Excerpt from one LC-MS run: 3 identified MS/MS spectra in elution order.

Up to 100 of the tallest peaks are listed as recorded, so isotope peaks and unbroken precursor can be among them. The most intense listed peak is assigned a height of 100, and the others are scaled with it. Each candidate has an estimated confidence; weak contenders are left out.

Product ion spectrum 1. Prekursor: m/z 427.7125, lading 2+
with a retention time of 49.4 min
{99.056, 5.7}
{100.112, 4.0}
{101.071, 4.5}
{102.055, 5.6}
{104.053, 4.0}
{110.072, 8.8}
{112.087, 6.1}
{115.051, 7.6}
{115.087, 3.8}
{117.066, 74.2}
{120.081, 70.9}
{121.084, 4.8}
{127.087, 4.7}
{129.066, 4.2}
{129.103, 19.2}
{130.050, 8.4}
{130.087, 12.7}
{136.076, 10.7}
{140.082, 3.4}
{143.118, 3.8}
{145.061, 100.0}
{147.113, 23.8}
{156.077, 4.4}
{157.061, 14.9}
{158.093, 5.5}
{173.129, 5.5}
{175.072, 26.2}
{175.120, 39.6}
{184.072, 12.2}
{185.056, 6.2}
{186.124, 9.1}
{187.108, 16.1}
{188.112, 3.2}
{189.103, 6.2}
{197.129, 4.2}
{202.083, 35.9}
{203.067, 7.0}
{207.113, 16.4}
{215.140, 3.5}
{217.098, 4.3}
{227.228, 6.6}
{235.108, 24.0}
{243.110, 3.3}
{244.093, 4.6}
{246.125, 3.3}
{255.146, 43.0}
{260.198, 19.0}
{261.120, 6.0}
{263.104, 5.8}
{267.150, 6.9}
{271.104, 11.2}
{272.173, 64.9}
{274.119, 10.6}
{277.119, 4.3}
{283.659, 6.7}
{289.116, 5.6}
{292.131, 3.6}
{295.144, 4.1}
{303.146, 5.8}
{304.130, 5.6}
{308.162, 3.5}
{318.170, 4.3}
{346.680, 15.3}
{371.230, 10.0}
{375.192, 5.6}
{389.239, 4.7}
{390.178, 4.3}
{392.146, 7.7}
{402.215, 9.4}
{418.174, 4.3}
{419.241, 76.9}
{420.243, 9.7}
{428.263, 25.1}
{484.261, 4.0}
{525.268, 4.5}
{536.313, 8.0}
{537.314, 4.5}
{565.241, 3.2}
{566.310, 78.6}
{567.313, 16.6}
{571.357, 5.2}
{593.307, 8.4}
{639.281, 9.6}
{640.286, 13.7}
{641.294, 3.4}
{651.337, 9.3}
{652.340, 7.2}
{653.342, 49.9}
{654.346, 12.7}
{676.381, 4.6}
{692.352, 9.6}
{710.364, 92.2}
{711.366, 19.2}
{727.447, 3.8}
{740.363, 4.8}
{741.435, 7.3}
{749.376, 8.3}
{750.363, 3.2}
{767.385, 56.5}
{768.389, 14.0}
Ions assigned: 175.120 (y1) | 272.173 (y2) | 419.241 (y3) | 566.310 (y4) | 283.659 (y4²⁺) | 653.342 (y5) | 710.364 (y6) | 767.385 (y7) | 145.061 (b2) | 202.083 (b3) | 289.116 (b4) | 158.093 (y1-NH3) | 255.146 (y2-NH3) | 402.215 (y3-NH3) | 318.170 (y5-H2O²⁺) | 692.352 (y6-H2O) | 346.680 (y6-H2O²⁺) | 749.376 (y7-H2O) | 750.363 (y7-NH3) | 375.192 (y7-H2O²⁺) | 184.072 (b3-H2O) | 271.104 (b4-H2O) | 418.174 (b5-H2O) | 565.241 (b6-H2O) | 117.066 (a2) | 261.120 (a4) | 115.051 (int GG) | 207.113 (int SF-CO) | 217.098 (int SF-H2O) | 235.108 (int SF) | 267.150 (int FF-CO) | 274.119 (int GSF-H2O) | 292.131 (int GSF) | 295.144 (int FF) | 112.087 (immonium R-NH3) | 120.081 (immonium F) | 121.084 (immonium F 13C) | 420.243 (y3 13C) | 567.313 (y4 13C) | 654.346 (y5 13C) | 711.366 (y6 13C) | 768.389 (y7 13C)
Best candidate: SGGSFFPR [99%]
Calculated mass: 853.4083 Da | Cleavages seen: 7 of 7 | Residues whose order the peaks leave open: none

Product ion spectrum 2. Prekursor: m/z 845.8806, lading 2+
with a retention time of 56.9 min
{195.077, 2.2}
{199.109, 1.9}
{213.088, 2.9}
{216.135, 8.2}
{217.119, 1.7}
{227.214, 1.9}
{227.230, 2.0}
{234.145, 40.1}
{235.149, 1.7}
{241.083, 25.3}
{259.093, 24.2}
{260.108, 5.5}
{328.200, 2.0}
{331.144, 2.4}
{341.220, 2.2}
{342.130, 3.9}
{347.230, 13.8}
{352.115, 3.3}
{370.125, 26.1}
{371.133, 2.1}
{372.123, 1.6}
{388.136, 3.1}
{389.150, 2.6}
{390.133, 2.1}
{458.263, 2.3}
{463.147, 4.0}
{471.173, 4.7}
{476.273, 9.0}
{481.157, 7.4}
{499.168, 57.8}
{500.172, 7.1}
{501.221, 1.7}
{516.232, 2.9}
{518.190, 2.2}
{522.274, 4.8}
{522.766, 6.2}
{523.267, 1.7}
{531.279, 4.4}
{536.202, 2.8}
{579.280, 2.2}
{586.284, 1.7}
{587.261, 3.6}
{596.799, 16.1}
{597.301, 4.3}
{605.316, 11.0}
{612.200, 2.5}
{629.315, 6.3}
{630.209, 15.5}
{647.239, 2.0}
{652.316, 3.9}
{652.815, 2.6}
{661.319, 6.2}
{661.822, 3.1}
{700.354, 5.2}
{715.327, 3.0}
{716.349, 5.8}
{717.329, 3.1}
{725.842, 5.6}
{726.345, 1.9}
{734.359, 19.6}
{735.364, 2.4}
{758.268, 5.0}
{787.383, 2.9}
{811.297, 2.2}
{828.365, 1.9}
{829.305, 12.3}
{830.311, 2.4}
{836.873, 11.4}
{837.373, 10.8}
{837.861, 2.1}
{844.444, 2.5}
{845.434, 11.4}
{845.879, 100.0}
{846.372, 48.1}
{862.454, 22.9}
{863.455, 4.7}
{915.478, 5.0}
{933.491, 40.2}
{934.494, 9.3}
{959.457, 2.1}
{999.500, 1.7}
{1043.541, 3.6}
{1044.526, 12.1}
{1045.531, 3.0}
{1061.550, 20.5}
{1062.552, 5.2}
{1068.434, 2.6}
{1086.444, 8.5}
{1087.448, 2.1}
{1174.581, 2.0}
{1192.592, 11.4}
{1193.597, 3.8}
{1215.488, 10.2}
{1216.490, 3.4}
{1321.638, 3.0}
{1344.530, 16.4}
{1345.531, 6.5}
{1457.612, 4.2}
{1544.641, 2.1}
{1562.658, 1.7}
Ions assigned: 234.145 (y2) | 347.230 (y3) | 476.273 (y4) | 605.316 (y5) | 734.359 (y6) | 862.454 (y7) | 933.491 (y8) | 1061.550 (y9) | 531.279 (y9²⁺) | 1192.592 (y10) | 596.799 (y10²⁺) | 1321.638 (y11) | 661.319 (y11²⁺) | 725.842 (y12²⁺) | 241.083 (b2) | 370.125 (b3) | 499.168 (b4) | 630.209 (b5) | 758.268 (b6) | 829.305 (b7) | 1086.444 (b9) | 1215.488 (b10) | 1344.530 (b11) | 1457.612 (b12) | 1544.641 (b13) | 216.135 (y2-H2O) | 217.119 (y2-NH3) | 458.263 (y4-H2O) | 716.349 (y6-H2O) | 717.329 (y6-NH3) | 915.478 (y8-H2O) | 1043.541 (y9-H2O) | 1044.526 (y9-NH3) | 522.274 (y9-H2O²⁺) | 522.766 (y9-NH3²⁺) | 1174.581 (y10-H2O) | 652.316 (y11-H2O²⁺) | 352.115 (b3-H2O) | 481.157 (b4-H2O) | 612.200 (b5-H2O) | 811.297 (b7-H2O) | 1068.434 (b9-H2O) | 213.088 (a2) | 342.130 (a3) | 471.173 (a4) | 836.873 (prec-H2O²⁺) | 845.879 (prec²⁺) | 259.093 (int EE) | 260.108 (int MQ) | 328.200 (int QAK) | 331.144 (int MQA) | 372.123 (int EEM-H2O) | 388.136 (int EEE) | 389.150 (int EMQ) | 390.133 (int EEM) | 501.221 (int EEEL) | 516.232 (int KEEE) | 518.190 (int EEMQ) | 235.149 (y2 13C) | 500.172 (b4 13C) | 523.267 (y9-NH3²⁺ 13C) | 597.301 (y10²⁺ 13C) | 652.815 (y11-H2O²⁺ 13C) | 661.822 (y11²⁺ 13C) | 726.345 (y12²⁺ 13C) | 735.364 (y6 13C) | 830.311 (b7 13C) | 837.373 (prec-H2O²⁺ 13C) | 863.455 (y7 13C) | 934.494 (y8 13C) | 1045.531 (y9-NH3 13C) | 1062.552 (y9 13C) | 1087.448 (b9 13C) | 1193.597 (y10 13C) | 1216.490 (b10 13C) | 1345.531 (b11 13C)
Best candidate: (-17.03)-QEEEMQAKEEELSK [99%]
Calculated mass: 1689.7403 Da | Cleavages seen: 12 of 13 | Residues whose order the peaks leave open: Q1-E2

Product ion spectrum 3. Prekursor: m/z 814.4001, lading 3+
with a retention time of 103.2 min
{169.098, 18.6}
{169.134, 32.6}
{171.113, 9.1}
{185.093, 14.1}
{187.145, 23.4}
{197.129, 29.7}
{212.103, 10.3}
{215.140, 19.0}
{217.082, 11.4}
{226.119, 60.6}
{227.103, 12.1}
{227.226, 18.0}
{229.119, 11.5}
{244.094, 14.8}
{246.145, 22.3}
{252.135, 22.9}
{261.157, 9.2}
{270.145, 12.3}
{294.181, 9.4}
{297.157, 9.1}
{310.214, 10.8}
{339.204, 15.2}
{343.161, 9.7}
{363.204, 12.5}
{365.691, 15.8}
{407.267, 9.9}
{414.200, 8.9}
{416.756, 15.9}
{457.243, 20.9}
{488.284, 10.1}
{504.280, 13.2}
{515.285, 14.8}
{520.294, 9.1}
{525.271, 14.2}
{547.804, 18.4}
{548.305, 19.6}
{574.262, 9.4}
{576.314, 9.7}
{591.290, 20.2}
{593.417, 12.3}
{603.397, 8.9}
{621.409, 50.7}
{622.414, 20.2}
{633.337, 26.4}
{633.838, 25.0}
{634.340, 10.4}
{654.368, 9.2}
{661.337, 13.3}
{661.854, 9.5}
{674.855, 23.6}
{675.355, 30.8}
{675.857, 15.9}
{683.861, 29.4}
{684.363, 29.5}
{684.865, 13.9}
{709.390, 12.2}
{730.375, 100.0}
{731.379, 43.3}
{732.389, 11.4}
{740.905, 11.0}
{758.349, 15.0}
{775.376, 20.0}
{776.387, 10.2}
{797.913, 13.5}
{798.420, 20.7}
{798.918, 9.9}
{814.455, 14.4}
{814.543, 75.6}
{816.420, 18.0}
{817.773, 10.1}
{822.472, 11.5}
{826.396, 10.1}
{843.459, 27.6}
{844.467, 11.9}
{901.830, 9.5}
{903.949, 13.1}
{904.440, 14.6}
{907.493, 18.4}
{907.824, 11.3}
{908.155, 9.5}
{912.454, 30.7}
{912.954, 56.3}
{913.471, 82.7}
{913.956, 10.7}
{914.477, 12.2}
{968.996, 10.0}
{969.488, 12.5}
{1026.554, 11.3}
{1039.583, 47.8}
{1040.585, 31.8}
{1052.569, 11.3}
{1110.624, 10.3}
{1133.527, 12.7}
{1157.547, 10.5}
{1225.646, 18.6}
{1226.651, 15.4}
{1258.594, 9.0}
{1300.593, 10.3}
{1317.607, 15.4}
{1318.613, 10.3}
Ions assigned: 261.157 (y2) | 488.284 (y4) | 816.420 (y7) | 913.471 (y8) | 457.243 (y8²⁺) | 1157.547 (y10) | 1258.594 (y11) | 227.103 (b2) | 709.390 (b6) | 822.472 (b7) | 1052.569 (b9) | 798.420 (y7-H2O) | 914.477 (y8 13C)
Best candidate: EPILQQITEMTDEPAQENLNK [99%]
Calculated mass: 2440.1792 Da | Cleavages seen: 10 of 20 | Residues whose order the peaks leave open: E1-P2, I3-Q6, T8-E9, D12-E13, A15-E17, N18-L19, N20-K21

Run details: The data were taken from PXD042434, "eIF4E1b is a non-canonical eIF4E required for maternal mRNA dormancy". The sample was prepared from Danio rerio. Enzyme: trypsin. For these spectra the fragmentation method was HCD.